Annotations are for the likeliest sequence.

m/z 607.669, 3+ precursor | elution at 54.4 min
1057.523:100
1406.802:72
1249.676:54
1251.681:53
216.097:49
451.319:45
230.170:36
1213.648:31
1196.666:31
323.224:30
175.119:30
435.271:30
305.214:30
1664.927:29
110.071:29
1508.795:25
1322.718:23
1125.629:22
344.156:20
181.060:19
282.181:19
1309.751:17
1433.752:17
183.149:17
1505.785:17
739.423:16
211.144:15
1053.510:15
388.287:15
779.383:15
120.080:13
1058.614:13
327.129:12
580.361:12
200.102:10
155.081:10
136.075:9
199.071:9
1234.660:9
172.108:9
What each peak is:
175.119: y1 +R
1125.629: y7
1196.666: y8 +A
1309.751: y9 +L
1406.802: y10 +P
739.423: y11^2+ +A
216.097: b2 +SQ
344.156: b3 +Q
199.071: b2-NH3
327.129: b3-NH3
282.181: int(APL)
120.080: Imm-F
305.214: cleaved tag
Peptide: SQQAPLAFQAGDK[TMTpro]R (confidence 0.99)
PTMs: a TMTpro tag on K13
Calculated mass: 1819.9865 Da
Intensity explained: 33%
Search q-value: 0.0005
Protein: Chondroitin sulfate proteoglycan 4 (Cspg4, Q8VHY0)
Residues whose order the peaks leave open: S1-Q2, F8-K13

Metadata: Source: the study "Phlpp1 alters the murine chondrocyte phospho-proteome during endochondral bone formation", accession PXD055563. Source organism: Mus musculus. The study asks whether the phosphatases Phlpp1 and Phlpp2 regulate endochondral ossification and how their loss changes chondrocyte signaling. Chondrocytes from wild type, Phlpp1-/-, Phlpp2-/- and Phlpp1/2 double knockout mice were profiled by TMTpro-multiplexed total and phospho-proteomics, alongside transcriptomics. Sample conditions: material: chondrocytes; extract: total protein (unenriched); fraction: 11. The sample was digested using trypsin. Acquired on Orbitrap Fusion Lumos.